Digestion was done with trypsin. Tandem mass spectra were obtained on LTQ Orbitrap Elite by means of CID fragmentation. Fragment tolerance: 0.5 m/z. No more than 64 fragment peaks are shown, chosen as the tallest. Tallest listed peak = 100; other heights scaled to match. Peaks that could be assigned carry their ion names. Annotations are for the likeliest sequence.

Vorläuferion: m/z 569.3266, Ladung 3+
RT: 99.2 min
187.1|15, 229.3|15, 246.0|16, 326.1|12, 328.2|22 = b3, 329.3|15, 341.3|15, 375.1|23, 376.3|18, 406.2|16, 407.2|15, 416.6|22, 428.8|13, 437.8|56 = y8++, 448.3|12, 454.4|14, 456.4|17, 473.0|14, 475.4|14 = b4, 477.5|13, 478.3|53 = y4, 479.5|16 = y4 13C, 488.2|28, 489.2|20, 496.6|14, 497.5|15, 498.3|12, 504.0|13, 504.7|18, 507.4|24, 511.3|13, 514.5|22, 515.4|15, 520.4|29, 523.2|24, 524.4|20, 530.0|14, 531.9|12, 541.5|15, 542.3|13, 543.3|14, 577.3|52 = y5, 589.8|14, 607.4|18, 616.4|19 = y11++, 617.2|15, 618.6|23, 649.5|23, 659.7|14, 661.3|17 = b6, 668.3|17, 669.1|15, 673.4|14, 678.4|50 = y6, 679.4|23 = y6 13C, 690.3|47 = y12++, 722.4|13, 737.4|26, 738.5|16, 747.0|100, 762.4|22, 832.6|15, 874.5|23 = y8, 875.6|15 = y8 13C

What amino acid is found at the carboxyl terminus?
Residue: arginine (R).

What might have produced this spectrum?
TLLFGEK[+43.0058]PVTVFGVR, 0.90

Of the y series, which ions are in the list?
y4, y5, y6, y8, y11 and y12.

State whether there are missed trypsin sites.
No.